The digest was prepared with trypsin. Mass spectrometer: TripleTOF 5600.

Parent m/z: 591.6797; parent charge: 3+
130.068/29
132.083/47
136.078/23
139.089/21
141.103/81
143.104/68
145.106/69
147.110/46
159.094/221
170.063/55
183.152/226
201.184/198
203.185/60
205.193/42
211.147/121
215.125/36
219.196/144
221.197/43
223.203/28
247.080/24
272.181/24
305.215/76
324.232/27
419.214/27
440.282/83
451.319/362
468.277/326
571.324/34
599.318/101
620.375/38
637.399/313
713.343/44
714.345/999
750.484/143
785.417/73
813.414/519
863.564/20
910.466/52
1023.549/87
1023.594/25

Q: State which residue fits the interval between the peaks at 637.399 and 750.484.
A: For a gap of 113.085, the match is leucine or isoleucine (L/I), with residue mass 113.084.

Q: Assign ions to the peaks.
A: 136.078 -> immonium Y | 159.094 -> immonium W | 305.215 -> intact tag | 324.232 -> PIL internal | 440.282 -> a1 | 451.319 -> y1 | 468.277 -> b1 | 571.324 -> a2 | 599.318 -> b2 | 620.375 -> y2-NH3 | 637.399 -> y2 | 714.345 -> b3 | 750.484 -> y3 | 785.417 -> a4 | 813.414 -> b4 | 863.564 -> y4 | 910.466 -> b5 | 1023.549 -> b6

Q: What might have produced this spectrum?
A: (+304.21)-YMDVPILWK(+304.21)
Match probability: 99%

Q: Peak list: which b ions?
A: b1, b2, b3, b4, b5 and b6.